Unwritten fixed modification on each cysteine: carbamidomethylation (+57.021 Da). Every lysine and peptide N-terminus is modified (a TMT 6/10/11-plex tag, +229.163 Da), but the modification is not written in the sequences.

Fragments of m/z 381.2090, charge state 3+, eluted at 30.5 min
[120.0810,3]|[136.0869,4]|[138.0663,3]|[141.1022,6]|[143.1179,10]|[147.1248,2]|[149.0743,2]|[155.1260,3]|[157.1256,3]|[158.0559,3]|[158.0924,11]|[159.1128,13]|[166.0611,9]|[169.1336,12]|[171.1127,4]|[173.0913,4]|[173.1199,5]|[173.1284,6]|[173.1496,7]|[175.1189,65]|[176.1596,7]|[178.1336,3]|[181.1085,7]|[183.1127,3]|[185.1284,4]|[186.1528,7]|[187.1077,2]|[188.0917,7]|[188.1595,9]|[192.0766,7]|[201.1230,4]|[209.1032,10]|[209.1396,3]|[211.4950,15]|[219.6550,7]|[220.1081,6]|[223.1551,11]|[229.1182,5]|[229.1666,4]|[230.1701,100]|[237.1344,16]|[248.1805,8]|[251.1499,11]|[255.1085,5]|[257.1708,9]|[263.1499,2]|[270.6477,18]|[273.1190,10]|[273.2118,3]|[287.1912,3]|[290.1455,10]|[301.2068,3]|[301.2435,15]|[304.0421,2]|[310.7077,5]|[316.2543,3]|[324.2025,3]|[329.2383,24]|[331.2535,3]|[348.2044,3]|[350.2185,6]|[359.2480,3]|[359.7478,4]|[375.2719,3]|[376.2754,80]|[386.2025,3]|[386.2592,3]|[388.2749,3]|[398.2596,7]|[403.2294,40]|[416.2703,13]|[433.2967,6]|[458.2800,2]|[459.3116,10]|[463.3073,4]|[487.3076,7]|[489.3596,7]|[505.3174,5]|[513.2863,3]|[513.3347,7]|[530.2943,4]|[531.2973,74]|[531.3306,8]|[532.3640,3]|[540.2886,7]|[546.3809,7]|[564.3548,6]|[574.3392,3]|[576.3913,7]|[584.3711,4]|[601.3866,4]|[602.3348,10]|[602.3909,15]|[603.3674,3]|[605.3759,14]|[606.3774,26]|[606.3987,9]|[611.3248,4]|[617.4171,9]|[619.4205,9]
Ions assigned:
175.1189  y1 +R
290.1455  y2 +D
403.2294  y3 +L
540.2886  y4 +H
270.6477  y4^2+
611.3248  y5 +A
329.2383  b1 +V
416.2703  b2 +S
531.2973  b3 +D
602.3348  b4 +A
158.0924  y1-NH3
273.1190  y2-NH3
386.2025  y3-NH3
398.2596  b2-H2O
513.2863  b3-H2O
301.2435  a1
388.2749  a2
574.3392  a4
230.1701  intact tag
Candidates, best first: {"VSDAHLDR": "99%"}
Elemental formula: C45[13C]4H81N14[15N]O16 | Mass error: -3.4 ppm | Matched intensity: 43% | Cleavages seen: 7 of 7 | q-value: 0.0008 | From protein: Histidine-rich glycoprotein (Hrg, Q9ESB3) | Protein positions: 53-60 | Protein's organism: Mus musculus | Residues whose order the peaks leave open: none

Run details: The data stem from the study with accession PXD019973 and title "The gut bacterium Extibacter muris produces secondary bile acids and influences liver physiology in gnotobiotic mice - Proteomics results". Sample: Mus musculus. Conditions of this sample: material: liver. The protease used was trypsin. Instrument | Q Exactive HF.